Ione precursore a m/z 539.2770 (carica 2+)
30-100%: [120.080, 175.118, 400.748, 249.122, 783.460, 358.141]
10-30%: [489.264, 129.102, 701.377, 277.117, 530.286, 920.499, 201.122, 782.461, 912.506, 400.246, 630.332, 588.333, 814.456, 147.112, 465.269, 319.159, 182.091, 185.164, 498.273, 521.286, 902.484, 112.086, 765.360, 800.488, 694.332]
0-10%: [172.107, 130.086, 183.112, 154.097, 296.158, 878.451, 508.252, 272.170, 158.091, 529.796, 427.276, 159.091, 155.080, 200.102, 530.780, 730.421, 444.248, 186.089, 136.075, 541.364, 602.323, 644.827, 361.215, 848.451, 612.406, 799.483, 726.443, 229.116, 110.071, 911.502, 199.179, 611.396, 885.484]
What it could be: {"QALAWM(+15.99)VSR": "99%"}
Elemental formula: C47H76N14O13S
Monoisotopic mass: 1076.5437 Da
Bonds covered: 6 of 8
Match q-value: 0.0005
Protein match: Helicase-like transcription factor (HLTF, Q14527)
Residues: 246-254
Organism: Homo sapiens
Assigned peaks: 175.118 y(1), 630.332 y(5)-CH4SO, 814.456 y(7)-CH4SO, 182.091 b(2)-H2O, 112.086 Imm-R-NH3, 765.360 y(6), 694.332 y(5), 172.107 a(2), 296.158 b(3)-NH3, 878.451 y(7), 508.252 y(4), 158.091 y(1)-NH3, 159.091 Imm-W, 200.102 b(2), 361.215 y(3), 885.484 y(8)-CH4SO

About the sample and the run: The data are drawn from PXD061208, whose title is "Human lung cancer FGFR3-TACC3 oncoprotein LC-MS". The sample analysed here came from Homo sapiens. The sample: strain: A549; material: cell lysate immunoprecipitate; extract: anti-FLAG immunoprecipitation. Protease used: trypsin. Tandem mass spectra were obtained on Orbitrap Exploris 480 by means of HCD fragmentation.